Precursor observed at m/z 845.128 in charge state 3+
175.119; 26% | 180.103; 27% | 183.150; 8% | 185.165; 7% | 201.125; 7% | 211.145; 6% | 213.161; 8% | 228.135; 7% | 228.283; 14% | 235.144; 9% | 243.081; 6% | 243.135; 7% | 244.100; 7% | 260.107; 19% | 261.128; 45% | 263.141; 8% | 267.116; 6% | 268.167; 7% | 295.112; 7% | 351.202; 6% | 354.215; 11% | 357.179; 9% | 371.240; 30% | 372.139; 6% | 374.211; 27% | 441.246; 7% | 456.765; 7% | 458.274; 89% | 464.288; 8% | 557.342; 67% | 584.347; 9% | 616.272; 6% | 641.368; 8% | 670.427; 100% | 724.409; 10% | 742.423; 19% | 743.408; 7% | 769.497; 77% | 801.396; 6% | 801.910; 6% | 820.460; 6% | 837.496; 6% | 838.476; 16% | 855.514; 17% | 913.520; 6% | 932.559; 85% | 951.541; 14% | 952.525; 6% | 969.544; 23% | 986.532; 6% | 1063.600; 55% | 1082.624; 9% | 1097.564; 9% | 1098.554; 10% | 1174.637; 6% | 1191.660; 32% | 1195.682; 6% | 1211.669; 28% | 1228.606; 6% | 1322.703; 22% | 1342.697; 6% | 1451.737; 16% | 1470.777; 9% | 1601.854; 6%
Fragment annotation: 670.427 (y(6)), 458.274 (y(4)), 932.559 (y(8)), 769.497 (y(7)), 557.342 (y(5)), 1063.600 (y(9)), 261.128 (b(2)), 1191.660 (y(10)), 371.240 (y(3)), 1211.669 (b(12)), 374.211 (b(3)), 175.119 (y(1)), 969.544 (b(10)), 1322.703 (y(11)), 742.423 (b(7)), 260.107 (int. MQ), 855.514 (b(8)), 1451.737 (y(12)), 951.541 (b(10)-H2O), 354.215 (y(3)-NH3), 724.409 (b(7)-H2O), 235.144 (int. YV-CO), 1470.777 (b(14)), 357.179 (int. GGLE), 584.347 (b(5)), 1082.624 (b(11)), 641.368 (b(6)), 183.150 (int. LP-CO), 263.141 (int. YV), 213.161 (int. VI), 228.135 (int. IGG), 268.167 (int. PLG), 243.135 (int. LE), 295.112 (int. MY), 185.165 (int. VI-CO), 441.246 (y(4)-NH3), 211.145 (int. LP), 837.496 (b(8)-H2O), 1342.697 (b(13)), 267.116 (int. MY-CO), 1174.637 (y(10)-NH3)
Top candidate: LM[+15.9949]LPLGTIGGLEMQMYVIVSPVR
P(correct): 0.99
PTMs: oxidation on M2
Formula: C114H193N27O31S3
Share of listed intensity explained: 84%
Cleavages seen: 18 of 22
Measured neutral mass: 2532.362 Da
Residues whose order the peaks leave open: L1-M2, P4-L5, P21-V22

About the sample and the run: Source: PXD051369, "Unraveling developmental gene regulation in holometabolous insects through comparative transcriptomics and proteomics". organism=Bombyx mori. Experimental condition: material: whole animal; time: pupa, day 3 post-pupation; stage: pupa. The protease here was trypsin. Mass spectrometer: Orbitrap Exploris 480. Fragmentation method: HCD.